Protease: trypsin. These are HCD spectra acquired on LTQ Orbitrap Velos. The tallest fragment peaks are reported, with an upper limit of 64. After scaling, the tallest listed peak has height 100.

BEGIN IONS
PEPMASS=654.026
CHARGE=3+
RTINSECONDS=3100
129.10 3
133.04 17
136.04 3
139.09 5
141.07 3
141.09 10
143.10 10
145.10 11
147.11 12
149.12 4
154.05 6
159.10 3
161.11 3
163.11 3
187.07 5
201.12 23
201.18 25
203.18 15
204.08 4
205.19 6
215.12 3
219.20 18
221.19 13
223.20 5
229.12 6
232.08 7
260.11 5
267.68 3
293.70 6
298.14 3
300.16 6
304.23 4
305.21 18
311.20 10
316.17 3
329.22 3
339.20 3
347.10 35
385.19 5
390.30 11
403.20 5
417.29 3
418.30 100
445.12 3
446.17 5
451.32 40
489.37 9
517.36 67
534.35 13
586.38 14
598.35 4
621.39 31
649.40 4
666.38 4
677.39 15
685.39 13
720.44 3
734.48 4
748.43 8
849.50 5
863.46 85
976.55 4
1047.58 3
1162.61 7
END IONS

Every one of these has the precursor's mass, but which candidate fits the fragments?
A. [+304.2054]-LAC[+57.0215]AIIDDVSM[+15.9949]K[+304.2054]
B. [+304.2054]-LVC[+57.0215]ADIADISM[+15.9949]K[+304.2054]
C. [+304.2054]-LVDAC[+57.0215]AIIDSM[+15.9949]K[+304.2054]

Option B. b and y ions that find a matching peak: 4 for A, 11 for B and 7 for C.

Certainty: 99%
Marked peaks: {"418.30": "b1", "863.46": "b5", "517.36": "b2", "451.32": "y1", "347.10": "C[+57.0215]AD internal", "621.39": "y3-CH4SO", "201.12": "IS internal", "305.21": "cleaved tag", "133.04": "imm. C(cam)", "677.39": "b3", "685.39": "y3", "534.35": "y2-CH4SO", "390.30": "a1", "489.37": "a2", "748.43": "b4", "232.08": "C[+57.0215]A internal", "1162.61": "b8", "300.16": "ADI internal", "229.12": "DI internal", "849.50": "y5-CH4SO", "260.11": "VC[+57.0215] internal", "446.17": "VC[+57.0215]AD internal", "187.07": "AD internal", "598.35": "y2", "734.48": "y4-CH4SO", "976.55": "b6", "204.08": "C[+57.0215]A-CO internal", "649.40": "a3", "720.44": "a4", "1047.58": "b7"}